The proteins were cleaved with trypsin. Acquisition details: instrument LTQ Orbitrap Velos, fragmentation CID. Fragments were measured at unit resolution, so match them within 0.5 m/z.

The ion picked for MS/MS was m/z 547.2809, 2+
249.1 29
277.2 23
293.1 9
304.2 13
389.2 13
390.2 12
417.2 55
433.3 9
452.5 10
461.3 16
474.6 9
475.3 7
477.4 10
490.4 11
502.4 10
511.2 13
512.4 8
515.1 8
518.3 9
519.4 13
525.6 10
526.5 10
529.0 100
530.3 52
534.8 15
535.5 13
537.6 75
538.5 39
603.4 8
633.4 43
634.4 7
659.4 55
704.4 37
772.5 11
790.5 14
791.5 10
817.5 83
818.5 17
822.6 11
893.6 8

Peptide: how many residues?
Residues: 9.

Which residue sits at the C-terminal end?
Arginine [R].

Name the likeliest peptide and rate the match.
EAAYEIIER
Est. probability: 0.99

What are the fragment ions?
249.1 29 unassigned
277.2 23 unassigned
293.1 9 unassigned
304.2 13 y2
389.2 13 unassigned
390.2 12 unassigned
417.2 55 y3
433.3 9 unassigned
452.5 10 unassigned
461.3 16 unassigned
474.6 9 unassigned
475.3 7 unassigned
477.4 10 unassigned
490.4 11 unassigned
502.4 10 unassigned
511.2 13 unassigned
512.4 8 unassigned
515.1 8 unassigned
518.3 9 unassigned
519.4 13 unassigned
525.6 10 unassigned
526.5 10 unassigned
529.0 100 unassigned
530.3 52 y4
534.8 15 unassigned
535.5 13 unassigned
537.6 75 unassigned
538.5 39 unassigned
603.4 8 unassigned
633.4 43 unassigned
634.4 7 unassigned
659.4 55 y5
704.4 37 unassigned
772.5 11 unassigned
790.5 14 b7
791.5 10 unassigned
817.5 83 unassigned
818.5 17 unassigned
822.6 11 unassigned
893.6 8 y7

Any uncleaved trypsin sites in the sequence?
Count: 0.